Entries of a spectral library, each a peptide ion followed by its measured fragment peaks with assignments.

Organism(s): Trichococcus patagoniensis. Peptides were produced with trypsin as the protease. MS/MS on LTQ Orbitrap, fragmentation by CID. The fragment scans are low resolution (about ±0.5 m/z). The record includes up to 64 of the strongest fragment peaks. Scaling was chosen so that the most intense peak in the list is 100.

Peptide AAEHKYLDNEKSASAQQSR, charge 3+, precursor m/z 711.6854
381.2 8 a4
390.4 9
481.7 10 y9^2+
482.6 17
537.0 22 b5
548.9 20
558.3 12
565.3 8
577.3 19
586.1 18 b10^2+
594.5 26
603.5 67 y11^2+
604.4 20
621.3 70 y16^3+
622.1 14
622.9 10
638.8 14
641.2 17
642.0 28
650.2 77 b11^2+
653.0 10
658.1 16
658.9 8
661.0 19 y12^2+
664.3 11
667.8 10
670.6 13
676.1 32 y6
676.7 11
679.2 14
681.3 10
685.8 26
693.9 23 b12^2+
700.3 12 b6
702.9 19
703.8 13
738.0 9
747.2 41 y7
755.9 12
773.5 11
789.9 16
798.9 89 y14^2+
799.7 11
800.3 8
808.3 8 b15^2+
813.0 14
816.4 24
834.2 100 y8
835.0 64 y8 isotope
862.8 37 y15^2+
863.5 27
928.4 52 b8
929.3 18 b8 isotope
931.4 18 y16^2+
932.4 9
936.7 9
962.5 10 y9
987.4 11
1008.8 9
1154.6 8 b10-NH3
1155.4 9
1169.4 11
1171.4 9 b10
1172.2 13
Probability: 0.99

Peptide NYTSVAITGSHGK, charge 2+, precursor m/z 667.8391
250.1 17 a2
260.9 4 b2-NH3
277.9 36 b2
361.1 10 b3-H2O
379.2 13 b3
428.1 10 y4
429.8 4
432.8 5
447.9 13 b4-H2O
460.6 4
466.6 4
485.2 30 y5
501.8 4
511.2 6
512.2 4
519.0 7
520.2 15 y11-H2O^2+
529.3 51 y11^2+
530.0 11
543.7 6
546.8 27
562.0 14
565.2 6 b5
568.2 5 y6-H2O
585.2 6
586.2 50 y6
590.4 5
601.1 12
606.5 6
610.3 6
611.1 7
615.6 12
618.1 15 b6-H2O
619.2 11
630.8 5
636.1 19 b6
641.1 7
641.9 4
643.7 6
649.0 8
649.6 39
650.3 20
658.0 8
658.9 82 p-H2O^2+
698.7 6
699.4 49 y7
714.0 4
731.0 11 b7-H2O
732.0 4 b7-H2O isotope
749.1 10 b7
752.1 4 y8-H2O
770.2 100 y8
771.6 4
814.2 4
832.3 9 b8-H2O
833.1 4 b8-H2O isotope
850.1 10 b8
869.3 29 y9
938.5 4 y10-H2O
956.3 77 y10
994.2 5 b10
1057.3 78 y11
1131.2 10 b11
1188.2 8
Probability: 0.99

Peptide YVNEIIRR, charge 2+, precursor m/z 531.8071
175.2 32 y1
190.1 7
226.1 7
235.1 46 a2
236.1 5
243.9 10
262.9 18 b2
279.4 11 y4^2+
314.4 5
331.3 9 y2
334.9 4
343.6 5
356.9 6
376.9 15 b3
384.5 5
392.4 13
400.8 31 y6^2+
401.5 11
426.5 7
427.3 18
444.3 16 y3
450.1 18 y7^2+
451.0 8
455.9 4
477.9 8
489.0 7 b4-NH3
493.5 4
497.4 6
506.1 19 b4
508.9 5
510.0 7
514.5 45
515.4 5
519.2 7
522.8 18 p-H2O^2+
523.5 41 p-NH3^2+
540.3 14 y4-NH3
548.7 4
557.5 24 y4
590.8 6
619.1 5
625.9 6
626.5 6
644.5 4
668.4 5 y5-H2O
669.5 10
686.5 8 y5
722.6 4
740.4 20
741.5 7
758.4 4
765.5 4
766.5 8
783.4 100 y6-NH3
784.4 23 y6-NH3 isotope
794.5 5
800.4 16 y6
801.5 8 y6 isotope
860.5 5
882.3 9 y7-NH3
888.4 71 b7
889.4 23 b7 isotope
906.3 27
907.5 6
Probability: 0.99

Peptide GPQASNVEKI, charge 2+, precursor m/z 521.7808
215.1 10
243.1 8 y2-NH3
257.8 15
260.2 15 y2
338.6 7
386.0 7
389.0 13 y3
400.3 18
414.3 52
416.3 13
424.2 12
435.6 30
441.2 11 b5
446.5 16
447.4 7
455.8 9
456.9 9
471.3 11
472.9 9
489.0 10
489.6 8
493.0 25 y9^2+
498.8 25
501.0 17
503.3 58
504.3 34
505.3 13
509.0 55
512.5 100 p-H2O^2+
513.2 49
515.3 8
531.2 14
537.9 12
553.1 32
558.5 8
587.3 18
588.5 88
589.4 8
602.2 19 y5
619.4 7
626.2 35
636.3 11
637.3 13
644.0 19
644.9 13
652.3 29
652.9 19
653.6 14
654.4 14
658.2 10
678.5 10
682.9 9
689.1 41 y6
700.8 7
750.3 8
760.2 65 y7
765.0 26
766.2 28 b8-NH3
782.7 10
783.3 47 b8
799.2 8
867.0 7
888.2 19 y8
911.4 25 b9
Probability: 0.99

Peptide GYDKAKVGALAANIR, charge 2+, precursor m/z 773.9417
299.3 3
336.0 3 b3
403.2 3
463.9 9 b4
468.0 3
473.2 6 y4
476.7 3
516.9 5
517.6 7
524.2 4
535.0 26 b5
536.2 3 b5 isotope
542.1 8
544.2 15 y5
546.4 3
599.2 4
606.3 59 y12^2+
607.2 4
608.0 3
626.3 3
628.5 5
642.9 3
645.9 4
657.4 6 y6
663.1 15 b6
664.1 17 y13^2+
668.3 3
669.5 4
726.2 9
728.2 4 y7
733.9 5
734.6 3
737.2 3
742.4 8
743.5 12
744.4 16 b7-H2O
745.3 3
755.6 8
756.4 9
757.2 6
762.2 46 b7
763.3 10 b7 isotope
765.0 35 p-H2O^2+
785.3 100 y8
786.3 10 y8 isotope
881.7 6
884.3 73 y9
885.5 16 y9 isotope
890.1 6
890.7 5
976.9 3
985.5 3 b10-H2O
1003.4 13 b10
1012.6 46 y10
1013.7 9 y10 isotope
1021.7 7
1055.9 3
1066.8 3
1074.4 12 b11
1083.4 42 y11
1084.6 6 y11 isotope
1145.2 6
1201.5 5
1372.7 14 b14
Probability: 0.99